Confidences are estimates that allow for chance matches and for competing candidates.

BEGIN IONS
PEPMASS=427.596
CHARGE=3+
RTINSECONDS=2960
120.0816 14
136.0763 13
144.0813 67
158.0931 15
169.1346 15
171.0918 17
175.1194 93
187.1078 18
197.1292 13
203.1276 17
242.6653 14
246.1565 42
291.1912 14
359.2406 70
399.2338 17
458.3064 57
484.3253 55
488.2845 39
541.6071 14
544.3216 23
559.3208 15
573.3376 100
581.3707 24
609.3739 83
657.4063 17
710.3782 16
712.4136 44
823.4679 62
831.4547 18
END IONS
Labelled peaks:
175.1194	y1 +R
246.1565	y2 +A
359.2406	y3 +L
458.3064	y4 +V
573.3376	y5 +D
399.2338	b3 +LER
609.3739	b5 +PL
823.4679	b7 +VD
158.0931	y1-17
Ranking:
* LERPLVDVLAR [99%]
PTMs: none
Formula: C57H101N17O16
Protein match: DNA polymerase I (polA, Q57FP8)
Protein's organism: Brucella abortus
Neutral mass: 1279.766 Da
Order not fixed by the main ion series: L1-R3, P4-L5

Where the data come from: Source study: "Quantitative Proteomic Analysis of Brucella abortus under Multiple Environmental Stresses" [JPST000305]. Species: Brucella abortus. Sample conditions: strain: 104-M; material: cells. Protease for the digest: trypsin. The peptides were measured on Q Exactive.